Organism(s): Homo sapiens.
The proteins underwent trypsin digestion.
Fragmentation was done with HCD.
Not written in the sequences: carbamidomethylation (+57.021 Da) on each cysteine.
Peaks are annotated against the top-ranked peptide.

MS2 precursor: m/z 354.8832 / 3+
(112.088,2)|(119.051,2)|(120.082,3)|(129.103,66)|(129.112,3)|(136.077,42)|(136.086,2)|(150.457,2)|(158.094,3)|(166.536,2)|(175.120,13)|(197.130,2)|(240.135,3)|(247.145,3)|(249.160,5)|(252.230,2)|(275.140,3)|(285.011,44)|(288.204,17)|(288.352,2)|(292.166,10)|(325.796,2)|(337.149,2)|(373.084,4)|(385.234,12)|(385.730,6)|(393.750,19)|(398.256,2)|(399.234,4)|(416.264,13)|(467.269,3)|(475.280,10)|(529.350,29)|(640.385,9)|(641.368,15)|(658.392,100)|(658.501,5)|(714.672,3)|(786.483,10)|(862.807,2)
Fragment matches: 175.120: y1 +R | 288.204: y2 +L | 416.264: y3 +Q | 529.350: y4 +L | 658.392: y5 +E | 786.483: y6 +K | 393.750: y6^2 | 475.280: y7^2 +Y | 158.094: y1-NH3 | 398.256: y3-H2O | 399.234: y3-NH3 | 640.385: y5-H2O | 641.368: y5-NH3 | 385.234: y6-NH3^2 | 249.160: a2 | 292.166: internal YK | 112.088: Imm-R-NH3 | 136.077: Imm-Y
Rank 1: LYKELQLR
Posterior probability: 0.99
Modified residues: none
Monoisotopic mass: 1061.6233 Da
Error: +4.2 ppm
Bonds covered: 7 of 7
Taxon: Homo sapiens